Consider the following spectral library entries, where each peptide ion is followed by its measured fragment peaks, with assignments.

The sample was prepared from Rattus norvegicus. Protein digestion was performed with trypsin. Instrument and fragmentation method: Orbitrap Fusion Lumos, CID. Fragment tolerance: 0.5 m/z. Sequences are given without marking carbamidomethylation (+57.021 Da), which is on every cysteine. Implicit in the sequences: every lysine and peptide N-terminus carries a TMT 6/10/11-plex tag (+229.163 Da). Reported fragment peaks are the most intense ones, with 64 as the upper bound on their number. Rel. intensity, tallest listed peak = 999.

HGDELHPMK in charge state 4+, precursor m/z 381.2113
110.1:32 <imm. H>
153.1:25
170.2:56
184.2:47
201.1:41
227.1:29
228.1:17
229.1:29
230.2:23
251.2:20
270.2:77
280.0:17
297.7:72
302.8:999 <y3^2+>
303.8:57
307.0:40
316.1:24
324.0:21
328.0:20
334.8:71 <b4^2+>
336.9:15
339.3:41
349.3:15
355.5:19
357.5:21
358.4:19
360.5:28
363.1:19
365.2:19
367.1:82 <b1 or y7^3+>
369.3:24
371.3:31 <y4^2+>
372.4:146
373.5:40
374.4:15
375.2:88
376.2:217 <y1>
377.2:28 <y1 M+1>
391.7:18
427.8:58 <y5^2+>
436.7:23
445.8:264
447.0:16
450.8:21
455.6:38
458.2:15
459.9:377 <b6^2+>
460.9:20
463.3:23
464.3:18
483.3:31
492.4:94 <y6^2+>
507.3:104 <y2>
508.3:18 <y2 M+1>
534.3:43
535.3:52
539.2:21 <b3>
550.0:25
578.4:75 <y8^2+>
604.3:97 <y3>
605.4:33 <y3 M+1>
668.3:18 <b4>
781.3:172 <b5>
782.3:74 <b5 M+1>
How sure: very high, 99%

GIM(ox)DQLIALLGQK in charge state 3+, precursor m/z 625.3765
376.2:196 <y1>
377.3:18 <y1 M+1>
394.4:17
486.4:20
499.4:24
504.4:194 <y2>
505.3:35 <y2 M+1>
509.0:109 <b7^2+>
509.9:20
536.4:17
543.3:55
544.5:560 <b8^2+>
545.3:61
560.5:30
561.3:675 <y3>
562.3:172 <y3 M+1>
563.5:27
564.4:20
568.7:27
576.0:17
580.1:17
582.1:25
587.6:32
588.9:16
593.8:15
597.4:21
598.5:16
599.4:15
600.9:633 <b9^2+>
601.5:456
602.6:16
603.8:37
605.0:31
607.3:53
608.2:55
609.3:24
610.5:28
611.5:16
613.5:19
614.2:22
616.2:41
616.8:49
617.7:18
619.6:115 <precursor-18^3+>
656.6:21
657.6:999 <b10^2+>
658.6:61
673.4:17
674.4:79 <y4>
675.4:26 <y4 M+1>
686.1:407 <b11^2+>
686.9:60
702.2:16
703.1:23
750.3:23
787.6:20 <y5>
789.5:16
858.6:26 <y6>
864.5:15
903.5:25 <b6>
1016.6:25 <b7>
1087.6:30 <b8>
1088.6:36
1201.7:16
How sure: very high, 99%

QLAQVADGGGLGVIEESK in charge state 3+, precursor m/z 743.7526
376.3:545 <y1>
377.2:85 <y1 M+1>
427.2:107
463.3:434 <y2>
464.2:66 <y2 M+1>
484.2:77
502.4:49
528.4:44
535.5:53 <b9^2+>
542.3:52 <b3>
563.9:372 <b10^2+>
572.3:210 <y9-17^2+ or y9-18^2+>
582.4:107
592.3:293 <y3>
593.3:68 <y3 M+1>
615.6:55
617.9:417
620.5:432 <b11^2+>
649.1:933 <b12^2+>
653.4:999 <b4-17>
670.4:51 <b4>
684.4:60
685.2:63
698.3:858 <b13^2+>
699.0:692
702.3:49
703.3:62 <y4-18>
721.4:408 <y4>
722.4:97 <y4 M+1>
732.0:520
734.9:44
755.2:460 <b14^2+>
769.5:108 <b5>
798.5:41
810.9:47
816.4:49 <y5-18>
819.6:324 <b15^2+>
820.5:85
834.4:476 <y5>
835.5:168 <y5 M+1>
840.5:80 <b6>
875.5:48
884.4:436 <b16^2+>
904.6:61
913.8:74
918.4:93 <b17-18^2+>
919.0:189
927.8:639 <b17^2+>
928.5:105
933.6:70 <y6>
955.6:71 <b7>
990.5:187 <y7>
991.5:59 <y7 M+1>
998.5:37
1003.6:190
1070.5:41
1126.7:64 <b10>
1127.7:44 <b10 M+1>
1239.7:135 <b11>
1240.8:75 <b11 M+1>
1395.8:130 <b13>
1396.8:97 <b13 M+1>
1508.9:55 <b14>
1509.9:37 <b14 M+1>
How sure: very high, 99%

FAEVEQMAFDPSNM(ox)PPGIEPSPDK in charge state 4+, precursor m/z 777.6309
294.9:253 <y3^2+>
365.1:91
376.3:381 <y1>
377.5:141
386.9:697 <y5^2+>
403.4:93
442.3:95
451.2:132
467.5:122
489.3:203
491.3:112 <y2>
494.2:107
533.0:539 <b7^2+>
559.4:95
568.5:825 <b8^2+>
569.3:138
588.3:447 <y3>
589.3:166 <y3 M+1>
617.4:107
633.6:436 <y10^2+>
642.3:156
648.3:188
657.4:105
676.3:155 <b4>
712.2:151
722.0:103
727.2:112
736.7:282
769.2:177
772.4:247 <y5>
805.3:90 <b5>
841.3:118
847.2:95
855.9:232 <y14^2+>
856.6:436
887.2:92
901.5:192 <y6>
913.6:289 <y15^2+>
914.5:194
921.9:249 <b14^2+>
922.6:999
923.3:110
933.5:171 <b6>
934.5:117 <b6 M+1>
939.4:312
940.4:107
979.2:405
987.3:242 <y16^2+>
988.1:156
1022.7:144 <y17^2+>
1054.4:133
1055.4:133
1064.5:161 <b7>
1065.5:96 <b7 M+1>
1104.5:370 <b18^2+>
1105.3:124
1136.7:106
1160.7:99
1168.9:442 <b19^2+>
1169.7:293
1282.7:134 <b9>
1283.7:109 <b9 M+1>
1397.8:153 <b10>
1398.7:143 <b10 M+1>
How sure: high, 95%